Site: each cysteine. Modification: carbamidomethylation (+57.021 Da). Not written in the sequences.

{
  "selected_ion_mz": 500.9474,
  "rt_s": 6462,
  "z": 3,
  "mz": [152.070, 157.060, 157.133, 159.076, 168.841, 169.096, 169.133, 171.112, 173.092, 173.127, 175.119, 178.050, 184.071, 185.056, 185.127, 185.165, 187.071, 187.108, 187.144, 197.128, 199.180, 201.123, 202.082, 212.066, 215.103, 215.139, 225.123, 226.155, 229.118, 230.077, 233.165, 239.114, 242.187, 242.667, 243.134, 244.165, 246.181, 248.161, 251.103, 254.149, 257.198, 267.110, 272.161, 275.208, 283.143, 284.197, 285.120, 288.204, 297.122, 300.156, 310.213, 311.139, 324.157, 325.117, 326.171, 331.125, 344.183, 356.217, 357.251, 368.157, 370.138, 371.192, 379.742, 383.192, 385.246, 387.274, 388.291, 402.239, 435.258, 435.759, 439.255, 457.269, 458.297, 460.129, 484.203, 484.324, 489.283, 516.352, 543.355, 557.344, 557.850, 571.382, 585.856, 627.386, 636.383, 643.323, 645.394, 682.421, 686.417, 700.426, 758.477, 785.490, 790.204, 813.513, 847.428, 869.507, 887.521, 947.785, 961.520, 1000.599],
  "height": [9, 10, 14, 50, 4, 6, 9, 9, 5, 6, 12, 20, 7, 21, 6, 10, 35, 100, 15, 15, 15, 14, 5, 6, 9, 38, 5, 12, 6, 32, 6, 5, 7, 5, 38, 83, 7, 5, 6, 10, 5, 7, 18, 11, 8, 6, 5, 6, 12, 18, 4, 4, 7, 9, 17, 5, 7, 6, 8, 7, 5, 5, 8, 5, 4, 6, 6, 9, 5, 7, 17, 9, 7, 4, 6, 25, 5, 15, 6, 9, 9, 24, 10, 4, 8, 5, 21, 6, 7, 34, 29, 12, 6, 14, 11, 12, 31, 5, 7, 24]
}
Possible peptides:
* DNTGLLELEQIKK, 99%
Mods: none; Elemental formula: C65H113N17O23; Theoretical neutral mass: 1499.8195 Da; Matched intensity: 25%; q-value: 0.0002; Source protein: Bacteriocin (aq_1760, O67639); Observed mass: 1499.820 Da
Assigned peaks:
  202.082 a2
  212.066 b2-H2O
  230.077 b2
  254.149 int(TGL-H2O)
  257.198 y2-H2O
  272.161 int(TGL)
  275.208 y2
  284.197 int(GLL)
  331.125 b3
  356.217 int(LLE)
  370.138 b4-H2O
  371.192 int(LEQ)
  379.742 y6++
  385.246 int(TGLL)
  388.291 y3
  435.258 y7-H2O++
  484.203 b5-NH3
  516.352 y4
  557.344 y9++
  557.850 y9++ isotope
  585.856 y10++
  627.386 y5-H2O
  636.383 y11++
  645.394 y5
  758.477 y6
  869.507 y7-H2O
  887.521 y7
  1000.599 y8

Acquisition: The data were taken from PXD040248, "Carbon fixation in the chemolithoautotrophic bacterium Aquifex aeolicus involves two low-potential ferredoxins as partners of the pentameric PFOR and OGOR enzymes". Organism: Aquifex aeolicus. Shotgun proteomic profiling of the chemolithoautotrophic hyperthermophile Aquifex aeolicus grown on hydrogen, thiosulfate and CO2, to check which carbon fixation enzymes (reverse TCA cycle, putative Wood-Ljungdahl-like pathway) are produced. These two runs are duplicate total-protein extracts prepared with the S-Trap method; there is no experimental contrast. Conditions of this sample: strain: VF5; material: cells; medium: SME mineral medium with thiosulfate under H2/CO2; time: late exponential phase; extract: total protein extract (5% SDS), S-Trap digestion. Cleaved with trypsin. The peptide ions were fragmented by HCD; the mass spectrometer was Q Exactive.